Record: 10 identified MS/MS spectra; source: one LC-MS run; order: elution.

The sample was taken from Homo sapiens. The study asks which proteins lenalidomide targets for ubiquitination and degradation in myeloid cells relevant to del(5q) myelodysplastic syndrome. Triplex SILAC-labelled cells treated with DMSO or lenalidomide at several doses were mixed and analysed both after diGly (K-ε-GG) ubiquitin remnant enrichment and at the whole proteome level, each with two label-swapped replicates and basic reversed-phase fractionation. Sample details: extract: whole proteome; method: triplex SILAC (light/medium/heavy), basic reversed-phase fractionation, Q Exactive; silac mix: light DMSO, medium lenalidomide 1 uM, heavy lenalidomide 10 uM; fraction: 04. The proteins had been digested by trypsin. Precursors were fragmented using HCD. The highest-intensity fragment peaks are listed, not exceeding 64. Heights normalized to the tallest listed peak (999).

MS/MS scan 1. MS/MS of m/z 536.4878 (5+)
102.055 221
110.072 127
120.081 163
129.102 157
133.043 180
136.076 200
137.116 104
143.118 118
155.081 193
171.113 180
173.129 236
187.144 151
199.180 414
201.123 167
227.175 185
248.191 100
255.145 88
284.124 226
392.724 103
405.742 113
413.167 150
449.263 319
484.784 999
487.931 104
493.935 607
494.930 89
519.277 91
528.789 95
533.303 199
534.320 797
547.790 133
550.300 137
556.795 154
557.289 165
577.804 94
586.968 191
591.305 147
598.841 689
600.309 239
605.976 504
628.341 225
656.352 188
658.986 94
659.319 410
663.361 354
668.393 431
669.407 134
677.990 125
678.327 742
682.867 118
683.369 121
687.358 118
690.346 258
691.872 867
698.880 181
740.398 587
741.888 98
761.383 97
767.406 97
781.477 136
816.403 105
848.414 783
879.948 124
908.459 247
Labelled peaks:
484.78: y9++
691.87: y13++
534.32: y10++
598.84: y11++
493.94: y14+++
740.40: y14++
663.36: y12++
449.26: y8++
600.31: b12++
284.12: PGE internal
628.34: y6
102.06: immonium E
136.08: immonium Y
155.08: PG internal
656.35: b5
171.11: VA internal
120.08: b2-H2O++
556.80: b11++
413.17: PGEE internal
591.31: b12-H2O++
547.79: b11-H2O++
110.07: immonium H
683.37: y13-H2O++ iso1
682.87: y13-H2O++
143.12: VA-CO internal
392.72: y7++
519.28: b10-H2O++
255.15: y2-NH3
Likeliest peptide: KQHYVLAGASGSPGEEVAIRPSTAPR
Assignment confidence: 0.90
PTMs: none | Organism: Homo sapiens

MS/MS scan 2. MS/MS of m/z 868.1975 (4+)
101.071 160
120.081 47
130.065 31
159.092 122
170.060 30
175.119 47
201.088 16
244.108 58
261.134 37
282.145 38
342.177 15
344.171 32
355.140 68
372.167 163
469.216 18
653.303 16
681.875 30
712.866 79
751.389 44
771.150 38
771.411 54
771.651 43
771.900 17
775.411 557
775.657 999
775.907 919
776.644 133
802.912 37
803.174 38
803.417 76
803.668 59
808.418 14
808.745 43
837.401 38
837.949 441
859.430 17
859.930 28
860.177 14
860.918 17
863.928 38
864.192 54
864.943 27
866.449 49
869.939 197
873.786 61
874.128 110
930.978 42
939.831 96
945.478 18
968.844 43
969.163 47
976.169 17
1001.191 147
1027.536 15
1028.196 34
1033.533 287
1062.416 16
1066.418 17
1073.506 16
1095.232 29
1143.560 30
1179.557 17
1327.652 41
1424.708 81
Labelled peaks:
775.66: y29++++ iso1
775.91: y29++++ iso2
775.41: y29++++
837.95: y15++
1033.53: y29+++
372.17: b3
101.07: immonium Q
1001.19: y28+++
159.09: immonium W
874.13: y24+++ iso1
939.83: y26+++
355.14: b3-NH3
873.79: y24+++
244.11: b2
175.12: y1
968.84: y27+++
930.98: y17++
863.93: parent-NH3++++
282.15: PPS internal
344.17: a3
681.88: y12++
1095.23: y31+++
469.22: b4
653.30: b6
808.42: y22+++
Likeliest peptide: WGQPPSPTPVPRPPDADPNTPSPKPLEGRPER
Assignment confidence: 0.90
PTMs: none | Organism: Homo sapiens

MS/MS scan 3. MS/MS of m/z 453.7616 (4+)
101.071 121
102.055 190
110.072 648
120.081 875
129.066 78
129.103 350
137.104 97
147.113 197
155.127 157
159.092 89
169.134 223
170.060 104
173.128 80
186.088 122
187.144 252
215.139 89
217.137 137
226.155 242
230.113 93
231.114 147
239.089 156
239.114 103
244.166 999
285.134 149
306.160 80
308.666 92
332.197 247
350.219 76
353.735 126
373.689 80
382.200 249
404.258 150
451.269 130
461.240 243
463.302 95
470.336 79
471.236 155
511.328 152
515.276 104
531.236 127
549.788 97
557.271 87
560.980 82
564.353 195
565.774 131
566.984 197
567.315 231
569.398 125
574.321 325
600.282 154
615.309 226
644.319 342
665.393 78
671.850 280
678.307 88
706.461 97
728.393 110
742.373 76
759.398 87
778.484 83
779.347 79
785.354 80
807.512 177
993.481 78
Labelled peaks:
244.17: y2
120.08: immonium F
110.07: immonium H
129.10: y1-H2O
644.32: b5
671.85: b11++
187.14: TI-CO internal
226.16: y2-H2O
567.32: y14+++ iso1
147.11: y1
566.98: y14+++
102.06: immonium E
807.51: y7
511.33: y9++
404.26: y7++
217.14: a2
451.27: ITHV internal
531.24: MRNE internal
353.74: y6++
569.40: y5
728.39: b12++
515.28: b4
239.11: TH internal
706.46: y6
463.30: HVLI internal
215.14: TI internal
470.34: y4
350.22: HVL internal
Likeliest peptide: LMRNEFTITHVLIPK
Assignment confidence: 0.99
PTMs: none | Organism: Homo sapiens

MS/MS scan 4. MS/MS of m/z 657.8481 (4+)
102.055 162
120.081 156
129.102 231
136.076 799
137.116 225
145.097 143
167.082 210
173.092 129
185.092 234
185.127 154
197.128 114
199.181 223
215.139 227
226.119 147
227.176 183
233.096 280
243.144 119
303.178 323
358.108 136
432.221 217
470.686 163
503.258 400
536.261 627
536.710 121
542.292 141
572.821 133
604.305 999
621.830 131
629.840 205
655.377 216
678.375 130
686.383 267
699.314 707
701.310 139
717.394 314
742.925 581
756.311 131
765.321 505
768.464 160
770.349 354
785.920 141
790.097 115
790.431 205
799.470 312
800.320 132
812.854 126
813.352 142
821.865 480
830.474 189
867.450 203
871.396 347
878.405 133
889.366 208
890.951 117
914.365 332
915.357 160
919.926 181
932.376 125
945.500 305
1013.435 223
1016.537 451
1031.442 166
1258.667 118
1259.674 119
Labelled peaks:
604.31: y5
742.93: y13++
1016.54: y9
503.26: y4
914.37: b8-H2O
303.18: y2
717.39: y6
799.47: y14++
945.50: y8
233.10: a2
686.38: y12++
215.14: LT internal
199.18: IL-CO internal
1013.44: b9-H2O
432.22: y3
629.84: y11++
790.43: y21+++ iso1
830.47: y7
227.18: IL internal
1031.44: b9
102.06: a1
915.36: b8-NH3
145.10: TA-CO internal
358.11: b3-H2O
572.82: y10++
800.32: b7-H2O
173.09: TA internal
932.38: b8
243.14: NK internal
1259.67: y11 iso1
1258.67: y11
890.95: b16-H2O++
790.10: y21+++
197.13: LT-H2O internal
Likeliest peptide: EMDANKENVILINKADLLTAEQR
Assignment confidence: 0.99
PTMs: none | Organism: Homo sapiens

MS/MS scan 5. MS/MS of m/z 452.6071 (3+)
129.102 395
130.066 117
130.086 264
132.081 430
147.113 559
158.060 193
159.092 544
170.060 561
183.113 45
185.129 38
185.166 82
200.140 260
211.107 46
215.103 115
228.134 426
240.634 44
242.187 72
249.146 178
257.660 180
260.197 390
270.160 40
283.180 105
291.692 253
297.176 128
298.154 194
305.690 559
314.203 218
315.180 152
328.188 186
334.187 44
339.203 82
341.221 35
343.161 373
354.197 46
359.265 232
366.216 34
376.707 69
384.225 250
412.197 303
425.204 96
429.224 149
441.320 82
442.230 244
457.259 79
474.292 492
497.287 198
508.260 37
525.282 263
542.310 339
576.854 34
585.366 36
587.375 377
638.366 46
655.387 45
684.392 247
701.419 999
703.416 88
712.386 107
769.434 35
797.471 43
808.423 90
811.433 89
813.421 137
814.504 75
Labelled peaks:
701.42: y6
147.11: y1
159.09: immonium W
474.29: y4
228.13: NL internal
129.10: y1-H2O
260.20: y2
587.38: y5
343.16: NLD internal
542.31: b4
412.20: b3-NH3
130.09: y1-NH3
525.28: b4-NH3
200.14: NL-CO internal
684.39: y6-NH3
442.23: NLDV internal
359.27: y3
298.15: b2-NH3
328.19: LDV internal
315.18: b2
429.22: b3
215.10: DV internal
814.50: y7
242.19: y2-H2O
376.71: b6-NH3++
638.37: b5-NH3
655.39: b5
797.47: y7-NH3
585.37: y10++
769.43: b6
341.22: NLL internal
576.85: y10-NH3++
Likeliest peptide: WKNLLNLDVIK
Assignment confidence: 0.99
PTMs: none | Organism: Homo sapiens

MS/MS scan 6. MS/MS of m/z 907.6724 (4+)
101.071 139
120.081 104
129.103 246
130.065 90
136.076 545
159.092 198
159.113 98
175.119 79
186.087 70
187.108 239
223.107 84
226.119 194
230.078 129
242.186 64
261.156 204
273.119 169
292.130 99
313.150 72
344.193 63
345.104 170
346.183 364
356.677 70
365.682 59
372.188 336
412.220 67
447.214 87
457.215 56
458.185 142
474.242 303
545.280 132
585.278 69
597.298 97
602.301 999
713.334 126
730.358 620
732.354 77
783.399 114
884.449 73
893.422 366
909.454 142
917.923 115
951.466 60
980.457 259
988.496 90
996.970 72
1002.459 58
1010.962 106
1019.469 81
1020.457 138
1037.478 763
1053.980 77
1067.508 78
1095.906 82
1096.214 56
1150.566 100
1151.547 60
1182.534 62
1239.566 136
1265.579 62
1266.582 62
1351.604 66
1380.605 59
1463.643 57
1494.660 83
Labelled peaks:
602.30: y6
1037.48: y10
730.36: y7
136.08: immonium Y
893.42: y8
346.18: y3
372.19: b4
474.24: y4
980.46: y9
187.11: b2
159.09: immonium W
226.12: b3-H2O
345.10: NDD internal
273.12: SGQ internal
458.19: LNDD internal
101.07: immonium Q
1020.46: y10-NH3
1239.57: b23++
545.28: y5
230.08: ND internal
713.33: y7-NH3
917.92: b18++
783.40: b8
1010.96: b19++
120.08: immonium F
1150.57: y11
292.13: YQ internal
159.11: a2
597.30: b6
447.21: y8++
1494.66: y14
1019.47: y10-H2O
175.12: y1
1067.51: b20++
884.45: b9
313.15: PQS internal
186.09: GQ internal
585.28: y6-NH3
412.22: PQSV internal
344.19: a4
1265.58: y12
1266.58: y12 iso1
365.68: y7++
1380.61: y13
1002.46: b19-NH3++
457.22: y4-NH3
Likeliest peptide: VSGQPQSVTASSDKAFEDWLNDDLGSYQGAQGNR
Assignment confidence: 0.99
PTMs: none | Organism: Homo sapiens

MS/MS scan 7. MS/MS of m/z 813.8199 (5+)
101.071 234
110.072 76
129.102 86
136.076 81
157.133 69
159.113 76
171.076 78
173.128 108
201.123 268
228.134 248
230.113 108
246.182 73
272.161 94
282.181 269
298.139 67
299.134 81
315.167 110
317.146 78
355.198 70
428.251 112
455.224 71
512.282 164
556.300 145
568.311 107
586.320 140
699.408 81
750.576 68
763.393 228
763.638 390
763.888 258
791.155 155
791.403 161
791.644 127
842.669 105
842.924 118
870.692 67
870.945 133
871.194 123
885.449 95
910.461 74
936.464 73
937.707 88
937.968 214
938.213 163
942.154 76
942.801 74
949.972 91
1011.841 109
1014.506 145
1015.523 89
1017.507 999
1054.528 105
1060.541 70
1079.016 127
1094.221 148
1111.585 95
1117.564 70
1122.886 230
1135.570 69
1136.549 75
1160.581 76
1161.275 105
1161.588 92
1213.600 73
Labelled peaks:
1017.51: y26+++
282.18: b3-H2O
201.12: b2
228.13: VQ internal
101.07: immonium Q
1122.89: y29+++
512.28: y4
791.40: y13++
1014.51: y17++
586.32: b6
1079.02: y18++
428.25: b4
315.17: SVQ internal
230.11: TQ internal
173.13: a2
568.31: b6-H2O
885.45: y22+++
272.16: SAI internal
949.97: y16++
1015.52: b10
129.10: y1-H2O
299.13: STQ-H2O internal
699.41: b7
317.15: STQ internal
942.15: y24+++
110.07: immonium H
1160.58: y30+++
246.18: y2
1135.57: y19++
298.14: PEA internal
Likeliest peptide: LSVQSAISTQPEAVKQQLEETSEIRSDLEQLDHEVK
Assignment confidence: 0.90
PTMs: none | Organism: Homo sapiens

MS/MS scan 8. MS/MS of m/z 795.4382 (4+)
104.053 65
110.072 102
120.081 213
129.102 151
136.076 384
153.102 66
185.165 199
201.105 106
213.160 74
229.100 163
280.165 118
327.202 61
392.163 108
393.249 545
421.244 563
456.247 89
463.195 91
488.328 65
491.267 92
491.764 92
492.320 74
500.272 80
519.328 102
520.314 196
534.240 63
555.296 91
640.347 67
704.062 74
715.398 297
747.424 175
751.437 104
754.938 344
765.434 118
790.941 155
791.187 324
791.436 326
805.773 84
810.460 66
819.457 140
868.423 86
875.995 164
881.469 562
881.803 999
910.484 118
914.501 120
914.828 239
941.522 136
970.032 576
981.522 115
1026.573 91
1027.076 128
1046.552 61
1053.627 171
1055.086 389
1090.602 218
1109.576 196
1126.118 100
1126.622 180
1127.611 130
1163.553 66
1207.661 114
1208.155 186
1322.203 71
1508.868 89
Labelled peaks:
881.80: y25+++ iso1
970.03: y18++
421.24: b4-NH3
881.47: y25+++
1055.09: y20++
136.08: immonium Y
754.94: y14++
791.44: parent-NH3++++ iso1
791.19: parent-NH3++++
715.40: y7
1090.60: y21++
185.17: VI-CO internal
1109.58: b11-H2O
520.31: b5-NH3
1208.16: y23++ iso1
1126.62: y22++ iso1
747.42: b7-H2O
1053.63: y10
876.00: y16++
229.10: PM internal
790.94: parent-H2O++++
129.10: y1-H2O
819.46: y15++
941.52: y17++
1027.08: y19++ iso1
910.48: b8-H2O
765.43: b7
981.52: b9-H2O
1207.66: y23++
392.16: PMY internal
201.11: y4-NH3++
519.33: b5-H2O
1126.12: y22++
1026.57: y19++
1508.87: y14
456.25: EPTK internal
213.16: VI internal
810.46: y15-H2O++
104.05: immonium M
534.24: PMYAA internal
327.20: PTK internal
Likeliest peptide: QPVIVPMYAAGLGMLEPTKEPLKPLSAAEK
Assignment confidence: 0.90
PTMs: none | Organism: Homo sapiens

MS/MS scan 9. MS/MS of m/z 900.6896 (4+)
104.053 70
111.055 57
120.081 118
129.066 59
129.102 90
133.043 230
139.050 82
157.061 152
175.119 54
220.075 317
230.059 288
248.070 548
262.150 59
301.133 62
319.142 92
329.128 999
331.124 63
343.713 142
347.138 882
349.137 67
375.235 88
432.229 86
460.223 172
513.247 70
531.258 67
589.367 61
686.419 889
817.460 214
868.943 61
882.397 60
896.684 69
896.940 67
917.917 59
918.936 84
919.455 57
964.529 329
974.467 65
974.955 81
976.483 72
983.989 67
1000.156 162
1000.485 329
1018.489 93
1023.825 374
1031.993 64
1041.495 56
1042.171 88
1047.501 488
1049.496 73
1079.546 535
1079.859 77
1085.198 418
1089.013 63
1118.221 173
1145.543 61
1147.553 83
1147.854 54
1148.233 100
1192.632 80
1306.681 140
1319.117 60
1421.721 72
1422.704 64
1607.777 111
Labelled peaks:
329.13: b3-H2O
686.42: y6
347.14: b3
248.07: b2
1079.55: y9
1047.50: y28+++
1085.20: y29+++
1023.83: y27+++
964.53: y8
1000.49: y26+++ iso1
220.08: a2
230.06: b2-H2O
133.04: a1
817.46: y7
1118.22: y30+++
460.22: b4
1000.16: y26+++
343.71: y6++
1306.68: y11
120.08: immonium F
1607.78: y14
319.14: a3
375.24: y3
432.23: a4
974.96: y17-NH3++
1192.63: y10
1421.72: y12
976.48: y25+++
513.25: b5-H2O
104.05: immonium M
531.26: b5
974.47: y17-H2O++
1031.99: y18-H2O++
589.37: y5
262.15: y2
175.12: y1
Likeliest peptide: C[Carbamidomethyl]SVLAAANSVFGRWDETKGEDNIDFMPTILSR
Assignment confidence: 0.99
PTMs: carbamidomethylation on C1 | Organism: Homo sapiens

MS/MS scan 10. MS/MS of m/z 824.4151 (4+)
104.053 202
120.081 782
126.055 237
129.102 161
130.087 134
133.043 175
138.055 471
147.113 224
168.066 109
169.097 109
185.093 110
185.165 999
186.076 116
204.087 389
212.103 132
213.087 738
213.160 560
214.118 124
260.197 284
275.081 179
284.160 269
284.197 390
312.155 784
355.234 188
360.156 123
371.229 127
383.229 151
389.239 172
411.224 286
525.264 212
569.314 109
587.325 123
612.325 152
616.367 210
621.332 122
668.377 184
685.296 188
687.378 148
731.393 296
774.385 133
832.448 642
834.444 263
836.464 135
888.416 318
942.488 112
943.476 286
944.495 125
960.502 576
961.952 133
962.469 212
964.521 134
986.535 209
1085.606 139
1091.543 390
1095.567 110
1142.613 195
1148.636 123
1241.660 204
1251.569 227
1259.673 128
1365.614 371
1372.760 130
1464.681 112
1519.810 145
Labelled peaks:
185.17: a2
312.16: PDV internal
120.08: immonium F
213.09: PD internal
832.45: y7
960.50: y8
213.16: b2
1091.54: y9
284.20: b3
1365.61: y11
888.42: y15++
731.39: y6
411.22: PDVV internal
943.48: y8-NH3
260.20: y2
1251.57: y10
147.11: y1
525.26: PDVVN internal
616.37: y5
986.54: b10
1241.66: b13-H2O
104.05: immonium M
355.23: b4
685.30: PDVVNC[Carbamidomethyl] internal
668.38: b7-H2O
275.08: NC[Carbamidomethyl] internal
133.04: immonium C(cam)
389.24: y3
129.10: y1-H2O
1519.81: b15
1085.61: b11
130.09: y1-NH3
961.95: y16++
1372.76: b14
1259.67: b13
371.23: y3-H2O
214.12: VN internal
587.33: b6
360.16: FPD internal
621.33: b13-H2O++
1464.68: y12
942.49: y8-H2O
185.09: PD-CO internal
569.31: b6-H2O
Likeliest peptide: VIAAMTVGKDVSSLFPDVVNC[Carbamidomethyl]MQTDNLELK
Assignment confidence: 0.99
PTMs: carbamidomethylation on C21 | Organism: Homo sapiens